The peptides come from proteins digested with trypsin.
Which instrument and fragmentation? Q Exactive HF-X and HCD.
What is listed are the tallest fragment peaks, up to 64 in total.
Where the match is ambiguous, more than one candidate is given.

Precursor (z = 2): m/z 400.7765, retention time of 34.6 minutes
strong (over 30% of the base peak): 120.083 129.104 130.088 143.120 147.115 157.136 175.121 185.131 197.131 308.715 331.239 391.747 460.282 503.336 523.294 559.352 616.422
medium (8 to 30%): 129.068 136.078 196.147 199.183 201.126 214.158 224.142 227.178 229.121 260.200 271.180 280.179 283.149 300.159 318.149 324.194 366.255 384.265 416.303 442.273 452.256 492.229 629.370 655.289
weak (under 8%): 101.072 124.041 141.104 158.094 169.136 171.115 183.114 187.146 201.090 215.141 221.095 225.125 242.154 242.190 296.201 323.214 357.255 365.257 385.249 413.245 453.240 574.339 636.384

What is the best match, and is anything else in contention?
AIISLKR - 95%

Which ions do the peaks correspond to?
a2 at 157.136, y5 at 616.422, y1 at 175.121, y4 at 503.336, b2 at 185.131, y5++ at 308.715, y3 at 416.303, y6++ at 365.257, a4 at 357.255, y1-NH3 at 158.094, b4 at 385.249

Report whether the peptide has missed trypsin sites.
Number missed: 1, directly after K6.

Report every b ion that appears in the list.
b2 and b4.

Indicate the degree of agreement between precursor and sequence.
Since the calculated m/z is 400.7713, the error works out to +13.1 ppm.